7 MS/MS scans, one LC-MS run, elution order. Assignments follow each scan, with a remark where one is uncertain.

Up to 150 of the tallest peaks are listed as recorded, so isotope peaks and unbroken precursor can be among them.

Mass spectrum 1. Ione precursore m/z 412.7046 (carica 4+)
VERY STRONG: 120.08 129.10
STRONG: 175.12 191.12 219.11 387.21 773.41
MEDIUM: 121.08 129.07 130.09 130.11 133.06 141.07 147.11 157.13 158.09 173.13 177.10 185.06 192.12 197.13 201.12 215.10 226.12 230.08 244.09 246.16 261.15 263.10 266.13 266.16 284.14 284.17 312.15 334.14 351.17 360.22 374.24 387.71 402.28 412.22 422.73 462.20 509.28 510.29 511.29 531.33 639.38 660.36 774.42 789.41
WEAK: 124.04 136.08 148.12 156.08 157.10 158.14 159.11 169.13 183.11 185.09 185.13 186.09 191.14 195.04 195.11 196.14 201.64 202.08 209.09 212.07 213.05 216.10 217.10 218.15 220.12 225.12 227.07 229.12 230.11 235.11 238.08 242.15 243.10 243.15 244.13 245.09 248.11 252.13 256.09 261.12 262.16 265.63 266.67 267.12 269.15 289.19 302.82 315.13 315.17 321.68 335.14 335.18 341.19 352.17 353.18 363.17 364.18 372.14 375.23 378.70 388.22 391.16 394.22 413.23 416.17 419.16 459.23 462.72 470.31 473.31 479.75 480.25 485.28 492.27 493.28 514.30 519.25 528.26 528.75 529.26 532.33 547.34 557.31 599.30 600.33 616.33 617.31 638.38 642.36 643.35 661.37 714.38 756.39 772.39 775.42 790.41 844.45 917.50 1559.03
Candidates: no reliable match

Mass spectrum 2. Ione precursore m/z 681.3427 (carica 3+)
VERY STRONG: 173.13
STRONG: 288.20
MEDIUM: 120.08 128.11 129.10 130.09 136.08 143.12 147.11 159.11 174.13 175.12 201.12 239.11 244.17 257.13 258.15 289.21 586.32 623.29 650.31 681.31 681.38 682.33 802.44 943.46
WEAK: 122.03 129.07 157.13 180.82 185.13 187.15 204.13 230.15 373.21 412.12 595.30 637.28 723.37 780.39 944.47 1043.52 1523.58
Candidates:
- QQADAEARQQREIDNIR selected as M+1	60%
- SLGAQQTHLVYGHGGELM(+15.99)K	10%
- QQADAEARQQREIDN(+0.98)IR	5%
- none of these	25%
Identified fragments (top candidate):
m/z 175.12: y_1
m/z 288.20: y_2
m/z 586.32: y_9 2+
m/z 257.13: b_2
m/z 239.11: b_2-H2O
m/z 289.21: y_2 isotope

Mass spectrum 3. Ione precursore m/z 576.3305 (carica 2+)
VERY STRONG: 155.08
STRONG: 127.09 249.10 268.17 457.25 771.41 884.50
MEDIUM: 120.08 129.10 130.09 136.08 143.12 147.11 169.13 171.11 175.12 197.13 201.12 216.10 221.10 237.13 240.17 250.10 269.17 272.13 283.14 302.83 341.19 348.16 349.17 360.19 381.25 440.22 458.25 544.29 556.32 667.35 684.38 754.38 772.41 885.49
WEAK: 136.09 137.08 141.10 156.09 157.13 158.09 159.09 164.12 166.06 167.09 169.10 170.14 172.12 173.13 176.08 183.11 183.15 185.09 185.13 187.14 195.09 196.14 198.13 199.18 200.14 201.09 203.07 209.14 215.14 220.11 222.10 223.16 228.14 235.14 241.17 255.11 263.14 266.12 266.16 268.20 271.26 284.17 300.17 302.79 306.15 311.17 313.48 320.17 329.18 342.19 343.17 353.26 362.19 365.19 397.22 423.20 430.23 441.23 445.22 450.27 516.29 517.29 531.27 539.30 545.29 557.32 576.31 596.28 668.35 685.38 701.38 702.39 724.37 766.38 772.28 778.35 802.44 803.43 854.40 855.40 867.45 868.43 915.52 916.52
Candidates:
- (+26.02)-AGILSQVPANR	90%
Explained intensity: 65%; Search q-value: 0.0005
Identified fragments:
m/z 175.12: y_1
m/z 457.25: y_4
m/z 556.32: y_5
m/z 684.38: y_6
m/z 771.41: y_7
m/z 884.50: y_8
m/z 155.08: b_2
m/z 268.17: b_3
m/z 381.25: b_4
m/z 158.09: y_1-NH3
m/z 272.13: y_2-NH3
m/z 342.19: y_3-H2O
m/z 343.17: y_3-NH3
m/z 440.22: y_4-NH3
m/z 539.30: y_5-NH3
m/z 667.35: y_6-NH3
m/z 754.38: y_7-NH3
m/z 450.27: b_5-H2O
m/z 127.09: a_2
m/z 240.17: a_3
m/z 353.26: a_4
m/z 141.10: PA-CO internal
m/z 143.12: GI-CO internal
m/z 169.10: PA internal
m/z 169.13: VP-CO internal
m/z 171.11: GI internal
m/z 173.13: LS-CO internal
m/z 183.11: LS-H2O internal
m/z 197.13: VP internal
m/z 200.14: QV-CO internal
m/z 201.12: LS internal
m/z 216.10: SQ internal
m/z 228.14: QV internal
m/z 283.14: PAN internal
m/z 311.17: LSQ-H2O internal
m/z 329.18: LSQ internal
m/z 156.09: b_2 isotope
m/z 170.14: VP-CO internal isotope
m/z 172.12: GI internal isotope
m/z 198.13: VP internal isotope
m/z 241.17: a_3 isotope
m/z 269.17: b_3 isotope
m/z 441.23: y_4-NH3 isotope
m/z 458.25: y_4 isotope
m/z 557.32: y_5 isotope
m/z 685.38: y_6 isotope
m/z 772.41: y_7 isotope
m/z 885.49: y_8 isotope

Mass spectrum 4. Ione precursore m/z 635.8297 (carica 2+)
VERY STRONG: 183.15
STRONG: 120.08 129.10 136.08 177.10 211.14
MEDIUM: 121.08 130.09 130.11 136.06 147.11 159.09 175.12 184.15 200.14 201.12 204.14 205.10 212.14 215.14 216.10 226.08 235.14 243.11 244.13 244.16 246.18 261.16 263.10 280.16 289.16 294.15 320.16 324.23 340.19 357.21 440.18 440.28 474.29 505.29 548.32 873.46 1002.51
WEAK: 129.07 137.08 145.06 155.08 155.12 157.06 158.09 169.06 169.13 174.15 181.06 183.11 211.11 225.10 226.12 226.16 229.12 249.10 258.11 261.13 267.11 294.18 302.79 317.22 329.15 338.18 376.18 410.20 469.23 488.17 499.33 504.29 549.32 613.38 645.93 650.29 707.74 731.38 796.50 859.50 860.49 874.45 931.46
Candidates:
- (+26.02)-ALEEAGAEVEVK	90%
Explained intensity: 35%; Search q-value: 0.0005
Identified fragments:
m/z 147.11: y_1
m/z 246.18: y_2
m/z 474.29: y_4
m/z 731.38: y_7
m/z 931.46: y_9
m/z 211.14: b_2
m/z 340.19: b_3
m/z 469.23: b_4
m/z 129.10: y_1-H2O
m/z 130.09: y_1-NH3
m/z 357.21: y_3-H2O
m/z 183.15: a_2
m/z 258.11: EAG internal
m/z 329.15: EAGA internal
m/z 130.11: y_1-H2O isotope
m/z 184.15: a_2 isotope
m/z 212.14: b_2 isotope

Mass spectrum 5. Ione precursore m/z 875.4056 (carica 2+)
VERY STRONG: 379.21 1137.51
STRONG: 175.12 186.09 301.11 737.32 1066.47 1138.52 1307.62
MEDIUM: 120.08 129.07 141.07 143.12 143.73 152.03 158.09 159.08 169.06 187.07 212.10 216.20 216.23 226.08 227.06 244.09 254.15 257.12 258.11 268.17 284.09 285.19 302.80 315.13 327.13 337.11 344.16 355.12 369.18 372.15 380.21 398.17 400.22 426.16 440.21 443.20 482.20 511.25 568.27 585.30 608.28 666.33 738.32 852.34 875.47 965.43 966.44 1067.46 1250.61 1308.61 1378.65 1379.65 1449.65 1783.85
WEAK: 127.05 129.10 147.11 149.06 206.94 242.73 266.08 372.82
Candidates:
- GQDAAGIATIDENN(+0.98)GFR	98%
Molecular formula: C72H112N22O29; Explained intensity: 74%
Identified fragments:
m/z 175.12: y_1
m/z 379.21: y_3
m/z 608.28: y_5
m/z 737.32: y_6
m/z 852.34: y_7
m/z 965.43: y_8
m/z 1066.47: y_9
m/z 1137.51: y_10
m/z 1250.61: y_11
m/z 1307.62: y_12
m/z 1378.65: y_13
m/z 186.09: b_2
m/z 301.11: b_3
m/z 372.15: b_4
m/z 443.20: b_5
m/z 169.06: b_2-NH3
m/z 284.09: b_3-NH3
m/z 355.12: b_4-NH3
m/z 426.16: b_5-NH3
m/z 482.20: b_6-H2O
m/z 666.33: b_8-H2O
m/z 158.09: a_2
m/z 344.16: a_4
m/z 129.07: AG internal
m/z 159.08: DA-CO internal
m/z 187.07: DA internal
m/z 244.09: QD internal
m/z 258.11: DAA internal
m/z 315.13: QDA internal
m/z 120.08: imm(F)
m/z 380.21: y_3 isotope
m/z 966.44: y_8 isotope
m/z 1067.46: y_9 isotope
m/z 1138.52: y_10 isotope
m/z 1308.61: y_12 isotope
m/z 1379.65: y_13 isotope

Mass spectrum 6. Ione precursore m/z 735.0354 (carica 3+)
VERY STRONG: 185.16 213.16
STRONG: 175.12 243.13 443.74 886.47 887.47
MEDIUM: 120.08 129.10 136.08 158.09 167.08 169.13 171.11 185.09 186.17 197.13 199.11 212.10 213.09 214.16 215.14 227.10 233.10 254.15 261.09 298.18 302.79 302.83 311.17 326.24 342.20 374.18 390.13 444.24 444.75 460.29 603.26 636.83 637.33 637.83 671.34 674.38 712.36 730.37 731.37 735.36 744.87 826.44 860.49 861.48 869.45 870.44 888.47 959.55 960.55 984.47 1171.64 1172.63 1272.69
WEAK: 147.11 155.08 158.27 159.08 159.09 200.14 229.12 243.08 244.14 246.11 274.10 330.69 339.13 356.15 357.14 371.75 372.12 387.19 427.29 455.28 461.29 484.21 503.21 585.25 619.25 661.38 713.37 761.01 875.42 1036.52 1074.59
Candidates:
- LVIEMETN(+0.98)GTIDPEESIRR	75%
- none of these	25%
Identified fragments:
m/z 175.12: y_1
m/z 330.69: y_5 2+
m/z 886.47: y_7
m/z 443.74: y_7 2+
m/z 636.83: y_11 2+
m/z 744.87: y_13 2+
m/z 213.16: b_2
m/z 326.24: b_3
m/z 455.28: b_4
m/z 158.09: y_1-NH3
m/z 869.45: y_7-NH3
m/z 984.47: y_8-NH3
m/z 185.16: a_2
m/z 427.29: a_4
m/z 159.08: GT internal
m/z 185.09: DP-CO internal
m/z 197.13: TI-H2O internal
m/z 199.11: PE-CO internal
m/z 213.09: DP internal
m/z 215.14: TI internal
m/z 227.10: PE internal
m/z 229.12: ID internal
m/z 233.10: EM-CO internal
m/z 243.08: EM-H2O internal
m/z 243.13: IE internal
m/z 261.09: EM internal
m/z 274.10: TN(+0.98)G internal
m/z 342.20: VIE internal
m/z 356.15: PEE internal
m/z 372.12: EME-H2O internal
m/z 374.18: IEM internal
m/z 387.19: N(+0.98)GTI internal
m/z 390.13: EME internal
m/z 712.36: PEESIR internal
m/z 186.17: a_2 isotope
m/z 214.16: b_2 isotope
m/z 244.14: IE internal isotope
m/z 444.24: y_7 2+ isotope
m/z 444.75: y_7 2+ 2nd isotope
m/z 637.33: y_11 2+ isotope
m/z 637.83: y_11 2+ 2nd isotope
m/z 713.37: PEESIR internal isotope
m/z 887.47: y_7 isotope
m/z 888.47: y_7 2nd isotope

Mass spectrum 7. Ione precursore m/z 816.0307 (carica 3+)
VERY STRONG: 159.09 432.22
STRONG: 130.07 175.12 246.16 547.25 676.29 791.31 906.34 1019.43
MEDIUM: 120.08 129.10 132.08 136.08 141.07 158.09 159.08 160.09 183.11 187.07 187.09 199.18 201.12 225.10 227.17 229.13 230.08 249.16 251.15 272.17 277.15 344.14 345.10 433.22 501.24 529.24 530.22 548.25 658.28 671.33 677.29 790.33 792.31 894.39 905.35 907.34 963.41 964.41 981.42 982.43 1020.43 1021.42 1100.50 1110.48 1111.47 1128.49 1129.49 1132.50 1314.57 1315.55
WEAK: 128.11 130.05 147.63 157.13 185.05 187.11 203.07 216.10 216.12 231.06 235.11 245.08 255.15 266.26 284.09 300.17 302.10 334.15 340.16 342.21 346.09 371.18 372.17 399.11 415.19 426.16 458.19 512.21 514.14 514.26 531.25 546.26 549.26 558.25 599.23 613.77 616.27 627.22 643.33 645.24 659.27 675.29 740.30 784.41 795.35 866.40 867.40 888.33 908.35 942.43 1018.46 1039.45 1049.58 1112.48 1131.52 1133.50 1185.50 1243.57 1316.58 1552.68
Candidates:
- ADNDDLLHSFWLLDDEN(+0.98)GEAR	98%
Molecular formula: C105H152N28O40; Explained intensity: 74%; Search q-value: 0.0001
Identified fragments:
m/z 175.12: y_1
m/z 246.16: y_2
m/z 432.22: y_4
m/z 547.25: y_5
m/z 676.29: y_6
m/z 791.31: y_7
m/z 906.34: y_8
m/z 1019.43: y_9
m/z 1132.50: y_10
m/z 1552.68: y_13
m/z 187.07: b_2
m/z 894.39: b_8
m/z 1128.49: b_10
m/z 1314.57: b_11
m/z 158.09: y_1-NH3
m/z 229.13: y_2-NH3
m/z 415.19: y_4-NH3
m/z 529.24: y_5-H2O
m/z 530.22: y_5-NH3
m/z 658.28: y_6-H2O
m/z 659.27: y_6-NH3
m/z 888.33: y_8-H2O
m/z 558.25: y_10-NH3 2+
m/z 284.09: b_3-NH3
m/z 399.11: b_4-NH3
m/z 514.14: b_5-NH3
m/z 627.22: b_6-NH3
m/z 963.41: b_9-H2O
m/z 1110.48: b_10-H2O
m/z 159.08: a_2
m/z 866.40: a_8
m/z 1100.50: a_10
m/z 199.18: LL-CO internal
m/z 203.07: DD-CO internal
m/z 225.10: HS internal
m/z 227.17: LL internal
m/z 230.08: DN internal
m/z 231.06: DD internal
m/z 235.11: SF internal
m/z 245.08: DE internal
m/z 251.15: LH internal
m/z 272.17: WL-CO internal
m/z 300.17: WL internal
m/z 302.10: EN(+0.98)G internal
m/z 334.15: FW internal
m/z 345.10: DND internal
m/z 372.17: HSF internal
m/z 458.19: NDDL internal
m/z 120.08: imm(F)
m/z 159.09: imm(W)
m/z 160.09: imm(W) isotope
m/z 433.22: y_4 isotope
m/z 548.25: y_5 isotope
m/z 677.29: y_6 isotope
m/z 792.31: y_7 isotope
m/z 867.40: a_8 isotope
m/z 907.34: y_8 isotope
m/z 908.35: y_8 2nd isotope
m/z 964.41: b_9-H2O isotope
m/z 1020.43: y_9 isotope
m/z 1111.47: b_10-H2O isotope
m/z 1112.48: b_10-H2O 2nd isotope
m/z 1129.49: b_10 isotope
m/z 1133.50: y_10 isotope

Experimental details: Species listed for the study: Candida albicans and Proteus mirabilis HI4320. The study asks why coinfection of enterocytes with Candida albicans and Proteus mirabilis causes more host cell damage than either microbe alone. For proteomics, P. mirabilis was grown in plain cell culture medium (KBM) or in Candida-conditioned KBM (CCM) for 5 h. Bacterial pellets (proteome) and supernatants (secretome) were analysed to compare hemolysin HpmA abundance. The sample: strain: HI4320; medium: KBM cell culture medium; treatment: none (unconditioned medium); time: 5 h. The protease here was trypsin. Instrument | Q Exactive HF.